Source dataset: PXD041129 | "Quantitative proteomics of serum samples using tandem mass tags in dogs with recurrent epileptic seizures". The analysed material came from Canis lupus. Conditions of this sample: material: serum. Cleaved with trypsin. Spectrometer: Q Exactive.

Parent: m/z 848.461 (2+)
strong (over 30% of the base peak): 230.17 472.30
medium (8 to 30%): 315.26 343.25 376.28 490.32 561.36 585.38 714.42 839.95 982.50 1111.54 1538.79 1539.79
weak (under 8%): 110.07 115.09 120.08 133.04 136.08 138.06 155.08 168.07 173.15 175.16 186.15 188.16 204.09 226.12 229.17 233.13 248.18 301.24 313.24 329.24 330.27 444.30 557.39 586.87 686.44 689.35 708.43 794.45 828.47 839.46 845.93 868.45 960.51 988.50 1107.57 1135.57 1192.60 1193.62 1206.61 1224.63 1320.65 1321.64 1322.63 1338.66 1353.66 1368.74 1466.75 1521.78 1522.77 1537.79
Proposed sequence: [TMT6plex]-LEIENC[Carbamidomethyl]FANK[TMT6plex]
Confidence in the match: 99%
Competing matches: none close
PTMs: a TMT 6/10/11-plex tag on the N-terminus, carbamidomethylation on C6 and a TMT 6/10/11-plex tag on K10
Molecular formula: C69[13C]8H124N16[15N]2O22S
Bond coverage: 9 of 9
Precursor neutral mass: 1694.907 Da
Peak annotations: 120.08 -> F immonium, 133.04 -> C(cam) immonium, 230.17 -> whole tag, 315.26 -> a1+, 343.25 -> b1+, 376.28 -> y1+, 444.30 -> a2+, 472.30 -> b2+, 490.32 -> y2+, 557.39 -> a3+, 561.36 -> y3+, 585.38 -> b3+, 708.43 -> y4+, 714.42 -> b4+, 828.47 -> b5+, 839.46 -> precursor-H2O++, 839.95 -> precursor-NH3++, 868.45 -> y5+, 960.51 -> a6+, 982.50 -> y6+, 988.50 -> b6+, 1107.57 -> a7+, 1111.54 -> y7+, 1135.57 -> b7+, 1206.61 -> b8+, 1224.63 -> y8+, 1320.65 -> b9+, 1321.64 -> b9+ iso1, 1353.66 -> y9+